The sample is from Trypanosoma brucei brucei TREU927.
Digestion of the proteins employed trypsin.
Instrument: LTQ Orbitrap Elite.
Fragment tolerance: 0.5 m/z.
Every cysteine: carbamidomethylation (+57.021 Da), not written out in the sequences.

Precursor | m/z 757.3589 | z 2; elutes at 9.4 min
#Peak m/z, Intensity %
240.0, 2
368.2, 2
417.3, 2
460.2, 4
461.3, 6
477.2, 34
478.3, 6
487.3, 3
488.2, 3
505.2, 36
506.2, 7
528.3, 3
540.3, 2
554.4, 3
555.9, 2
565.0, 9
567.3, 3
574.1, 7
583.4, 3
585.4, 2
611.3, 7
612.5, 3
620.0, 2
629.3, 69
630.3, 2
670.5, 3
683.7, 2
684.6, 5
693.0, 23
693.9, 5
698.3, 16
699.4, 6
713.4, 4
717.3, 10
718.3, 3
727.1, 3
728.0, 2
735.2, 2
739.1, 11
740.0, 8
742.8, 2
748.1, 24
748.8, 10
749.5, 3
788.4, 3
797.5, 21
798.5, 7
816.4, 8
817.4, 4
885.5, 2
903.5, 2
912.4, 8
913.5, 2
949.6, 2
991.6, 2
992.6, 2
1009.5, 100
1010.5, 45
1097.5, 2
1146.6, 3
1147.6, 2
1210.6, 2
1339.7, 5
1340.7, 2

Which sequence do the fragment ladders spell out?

Precursor neutral mass is 1512.703 Da (m/z 757.3589, charge state 2+).

The y-ion series, read from the C-terminus, with a start of 19.018 (water plus a proton):
y? 417.3: +398.3 = residues left unassigned
y? 554.4: +137.1 = H
y? 611.3: +56.9 = G
y? 698.3: +87.0 = S
y? 797.5: +99.2 = V
y? 912.4: +114.9 = D
y? 1009.5: +97.1 = P
y? 1146.6: +137.1 = H
Beyond the last y ion, up to the whole peptide (MH+): 367.1 = residues left unassigned

b ions, from the N-terminus, starting at a proton (1.007):
b? 240.0: +239.0 = residues left unassigned
b? 368.2: +128.2 = K/Q
b? 505.2: +137.0 = H
b? 717.3: +212.1 = a gap that could be D + P, or L/I + V
b? 816.4: +99.1 = V
b? 903.5: +87.1 = S
b? 1097.5: +194.0 = a gap that could be G + H, or P + P
b? 1210.6: +113.1 = L/I
b? 1339.7: +129.1 = E
From the final b ion to the whole peptide (MH+ minus water): 156.0 = R

Combined: {239.0}(K/Q)HPDVSGHLER. These steps give only the mass of each gap. Each L may be isoleucine.

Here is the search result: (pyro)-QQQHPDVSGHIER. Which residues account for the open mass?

239.0 = (pyro)-QQ (calculated 239.091)
Whole peptide: calculated 1512.707 Da, measured 1512.703.

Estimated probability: 0.99
Ions assigned: b2+ (240.0); b3+ (368.2); y3+ (417.3); a4+ (477.2); b4-H2O+ (487.3); b4+ (505.2); b4+ iso1 (506.2); y4+ (554.4); y10-H2O++ (565.0); y5+ (611.3); y5+ iso1 (612.5); y12-H2O++ (693.0); y6+ (698.3); b6+ (717.3); b6+ iso1 (718.3); prec-H2O++ (748.1); a7+ (788.4); y7+ (797.5); b7+ (816.4); b7+ iso1 (817.4); b8-H2O+ (885.5); b8+ (903.5); y8+ (912.4); y8+ iso1 (913.5); y9-H2O+ (991.6); y9+ (1009.5); y9+ iso1 (1010.5); b10+ (1097.5); y10+ (1146.6); y10+ iso1 (1147.6); b11+ (1210.6); b12+ (1339.7); b12+ iso1 (1340.7)